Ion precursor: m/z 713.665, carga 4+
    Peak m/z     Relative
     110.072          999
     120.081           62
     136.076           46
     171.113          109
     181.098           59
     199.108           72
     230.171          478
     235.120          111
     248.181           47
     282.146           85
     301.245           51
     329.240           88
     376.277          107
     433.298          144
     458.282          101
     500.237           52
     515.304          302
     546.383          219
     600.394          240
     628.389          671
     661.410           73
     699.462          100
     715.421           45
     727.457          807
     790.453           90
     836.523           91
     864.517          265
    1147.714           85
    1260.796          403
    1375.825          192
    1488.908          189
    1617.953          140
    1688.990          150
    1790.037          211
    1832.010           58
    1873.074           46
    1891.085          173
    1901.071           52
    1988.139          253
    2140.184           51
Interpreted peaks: [(376.277, "y1 +K[TMT6plex]"), (433.298, "y2 +G"), (546.383, "y3 +I"), (661.410, "y4 +D"), (790.453, "y5 +E"), (1147.714, "y6 +K[TMT6plex]"), (1260.796, "y7 +L"), (1375.825, "y8 +D"), (1488.908, "y9 +I"), (1617.953, "y10 +E"), (1688.990, "y11 +A"), (1790.037, "y12 +T"), (1891.085, "y13 +T"), (1988.139, "y14 +P"), (329.240, "b1 +[TMT6plex]-V"), (458.282, "b2 +E"), (515.304, "b3 +G"), (628.389, "b4 +I"), (727.457, "b5 +V"), (864.517, "b6 +H"), (1873.074, "y13-H2O"), (301.245, "a1"), (600.394, "a4"), (699.462, "a5"), (836.523, "a6"), (171.113, "int(GI)"), (181.098, "int(PT-H2O)"), (199.108, "int(PT)"), (235.120, "int(HP)"), (500.237, "int(PTTAE)"), (715.421, "int(DLK[TMT6plex]E)"), (110.072, "imm(H)"), (230.171, "whole tag")]
Leading candidate: [TMT6plex]-VEGIVHPTTAEIDLK[TMT6plex]EDIGK[TMT6plex] - secure, 99%
Formula: C119[13C]12H218N27[15N]3O39
Explained intensity: 95%
Backbone bonds with an ion: 19 of 19
Protein: Core histone macro-H2A.2 (MACROH2A2, Q9P0M6)
Residues: 212-231
Neutral mass: 2850.631 Da

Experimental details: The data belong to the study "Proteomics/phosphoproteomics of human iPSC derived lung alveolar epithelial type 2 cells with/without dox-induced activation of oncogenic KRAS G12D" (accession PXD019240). Sample species: Homo sapiens. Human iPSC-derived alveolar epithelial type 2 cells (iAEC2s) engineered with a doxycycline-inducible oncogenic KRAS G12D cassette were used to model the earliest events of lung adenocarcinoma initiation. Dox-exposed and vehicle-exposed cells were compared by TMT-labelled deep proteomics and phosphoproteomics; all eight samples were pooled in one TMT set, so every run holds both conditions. Conditions of this sample: strain: iPSC line with NKX2-1 GFP and SFTPC tdTomato reporters; material: iPSC-derived alveolar epithelial type 2 cells; genotype: doxycycline-inducible KRAS G12D in AAVS1; extract: whole proteome; tmt mix: doxycycline vs vehicle. The digest was prepared with trypsin. MS instrument: Q Exactive HF-X. Multiply charged fragments may be listed at their singly charged m/z, since the data were charge-deconvoluted.